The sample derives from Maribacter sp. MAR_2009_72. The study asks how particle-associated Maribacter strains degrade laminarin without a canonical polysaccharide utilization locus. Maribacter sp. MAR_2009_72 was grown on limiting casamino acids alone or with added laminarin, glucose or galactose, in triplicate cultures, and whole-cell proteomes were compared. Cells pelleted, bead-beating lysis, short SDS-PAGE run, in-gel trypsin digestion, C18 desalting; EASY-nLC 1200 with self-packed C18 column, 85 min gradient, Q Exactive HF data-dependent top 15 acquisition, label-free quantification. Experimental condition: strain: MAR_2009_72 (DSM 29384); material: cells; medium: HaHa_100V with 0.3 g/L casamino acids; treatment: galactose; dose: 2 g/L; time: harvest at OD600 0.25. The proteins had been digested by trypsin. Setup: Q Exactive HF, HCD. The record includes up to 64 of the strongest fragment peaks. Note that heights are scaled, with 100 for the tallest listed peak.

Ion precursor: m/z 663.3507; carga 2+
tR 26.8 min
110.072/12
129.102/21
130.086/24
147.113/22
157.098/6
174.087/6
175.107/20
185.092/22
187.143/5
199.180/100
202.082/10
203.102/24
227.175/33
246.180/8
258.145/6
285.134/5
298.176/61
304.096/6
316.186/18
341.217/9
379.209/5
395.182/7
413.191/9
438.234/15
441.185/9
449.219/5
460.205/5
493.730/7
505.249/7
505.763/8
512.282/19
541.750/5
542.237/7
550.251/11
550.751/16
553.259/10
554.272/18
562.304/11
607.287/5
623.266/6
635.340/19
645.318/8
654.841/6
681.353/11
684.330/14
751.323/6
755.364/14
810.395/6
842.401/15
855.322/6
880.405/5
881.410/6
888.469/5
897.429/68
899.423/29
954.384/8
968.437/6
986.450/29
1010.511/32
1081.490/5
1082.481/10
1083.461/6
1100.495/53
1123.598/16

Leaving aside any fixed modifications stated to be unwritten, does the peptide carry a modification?
Nope.

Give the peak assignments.
y1 at 147.113 | y3 at 438.234 | y4 at 553.259 | y5 at 681.353 | y6 at 810.395 | y7 at 897.429 | y7²⁺ at 449.219 | y8 at 1010.511 | y8²⁺ at 505.763 | y9 at 1123.598 | y9²⁺ at 562.304 | b2 at 203.102 | b3 at 316.186 | b8 at 888.469 | y1-H2O at 129.102 | y1-NH3 at 130.086 | y2-NH3 at 258.145 | y7-NH3 at 880.405 | b2-H2O at 185.092 | b3-H2O at 298.176 | a2 at 175.107 | p-NH3²⁺ at 654.841 | internal-LI-CO at 199.180 | internal-LI at 227.175 | internal-SEKD at 460.205

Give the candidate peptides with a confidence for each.
- TTLISEKDYQK 0.99

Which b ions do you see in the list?
b2, b3 and b8.

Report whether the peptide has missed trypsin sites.
The count is 1, after K7.

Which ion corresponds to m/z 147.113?
m/z 147.113: y1, the last residue (K), charge 1+.